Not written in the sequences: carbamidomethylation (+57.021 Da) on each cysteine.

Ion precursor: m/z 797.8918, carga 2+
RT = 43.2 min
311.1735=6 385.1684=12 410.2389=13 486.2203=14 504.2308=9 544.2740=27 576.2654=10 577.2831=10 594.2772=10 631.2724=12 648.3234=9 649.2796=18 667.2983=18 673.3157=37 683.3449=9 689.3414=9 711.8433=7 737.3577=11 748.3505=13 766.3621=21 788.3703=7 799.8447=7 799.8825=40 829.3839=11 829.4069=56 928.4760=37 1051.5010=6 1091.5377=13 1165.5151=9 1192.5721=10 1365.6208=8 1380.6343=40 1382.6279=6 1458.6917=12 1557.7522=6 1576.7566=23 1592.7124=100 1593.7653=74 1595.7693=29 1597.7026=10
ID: TATETYVGVEPDANK - 99%
Calculated monoisotopic mass: 1593.7522 Da; Precursor mass error: +10.5 ppm; Cleavages seen: 6 of 14; Observed mass: 1593.769 Da; Peptide ends: one end was not made by the enzyme; Order not shown by the fragments: T1-A2, T3-T5, G8-V9, P11-K15
Fragment matches:
311.1735=6 [?] 385.1684=12 [b4-H2O+] 410.2389=13 [?] 486.2203=14 [b5-H2O+] 504.2308=9 [b5+] 544.2740=27 [y5+] 576.2654=10 [?] 577.2831=10 [?] 594.2772=10 [?] 631.2724=12 [?] 648.3234=9 [?] 649.2796=18 [b6-H2O+] 667.2983=18 [b6+] 673.3157=37 [y6+] 683.3449=9 [?] 689.3414=9 [?] 711.8433=7 [y13++] 737.3577=11 [?] 748.3505=13 [b7-H2O+] 766.3621=21 [b7+] 788.3703=7 [?] 799.8447=7 [?] 799.8825=40 [?] 829.3839=11 [?] 829.4069=56 [y8+] 928.4760=37 [y9+] 1051.5010=6 [b10+] 1091.5377=13 [y10+] 1165.5151=9 [?] 1192.5721=10 [?] 1365.6208=8 [?] 1380.6343=40 [?] 1382.6279=6 [?] 1458.6917=12 [?] 1557.7522=6 [?] 1576.7566=23 [?] 1592.7124=100 [?] 1593.7653=74 [?] 1595.7693=29 [?] 1597.7026=10 [?]

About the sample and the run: Digestion was done with trypsin. Acquired on timsTOF HT.